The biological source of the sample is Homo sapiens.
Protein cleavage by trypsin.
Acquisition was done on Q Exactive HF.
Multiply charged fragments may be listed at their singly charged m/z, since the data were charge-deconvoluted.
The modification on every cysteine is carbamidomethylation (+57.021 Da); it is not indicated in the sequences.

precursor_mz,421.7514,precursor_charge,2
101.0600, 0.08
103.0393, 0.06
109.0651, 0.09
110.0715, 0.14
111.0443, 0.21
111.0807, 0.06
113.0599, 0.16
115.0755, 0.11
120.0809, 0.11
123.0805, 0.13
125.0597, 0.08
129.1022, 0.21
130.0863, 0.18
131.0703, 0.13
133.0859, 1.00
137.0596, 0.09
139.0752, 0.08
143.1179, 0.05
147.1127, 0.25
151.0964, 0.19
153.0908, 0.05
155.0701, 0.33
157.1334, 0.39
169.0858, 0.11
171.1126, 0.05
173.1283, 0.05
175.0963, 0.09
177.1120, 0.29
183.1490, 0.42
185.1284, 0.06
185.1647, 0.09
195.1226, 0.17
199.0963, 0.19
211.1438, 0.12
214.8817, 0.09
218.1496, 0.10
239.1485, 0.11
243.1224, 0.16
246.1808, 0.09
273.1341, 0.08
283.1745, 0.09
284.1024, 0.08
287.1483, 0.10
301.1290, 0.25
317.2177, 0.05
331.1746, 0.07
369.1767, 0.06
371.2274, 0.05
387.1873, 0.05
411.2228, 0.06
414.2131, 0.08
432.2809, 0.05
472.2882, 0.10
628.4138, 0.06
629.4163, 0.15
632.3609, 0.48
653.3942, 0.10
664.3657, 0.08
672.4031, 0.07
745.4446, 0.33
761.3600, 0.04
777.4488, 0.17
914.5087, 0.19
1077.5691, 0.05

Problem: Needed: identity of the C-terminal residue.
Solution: Lysine [K].

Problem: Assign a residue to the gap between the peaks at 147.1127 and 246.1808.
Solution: Spacing 99.0681 -> valine (V), residue mass 99.0684.

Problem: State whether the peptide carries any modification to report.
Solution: No, none to report.

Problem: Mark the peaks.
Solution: {"147.1127": "y1 +K", "246.1808": "y2 +V", "432.2809": "y4 +SV", "632.3609": "y6 +AE", "745.4446": "y7 +L", "211.1438": "b2 +PL", "411.2228": "b4 +AE", "129.1022": "y1-H2O", "130.0863": "y1-NH3", "183.1490": "a2", "387.1873": "int(AESV)"}

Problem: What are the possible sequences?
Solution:
  PLAESVVK | 98%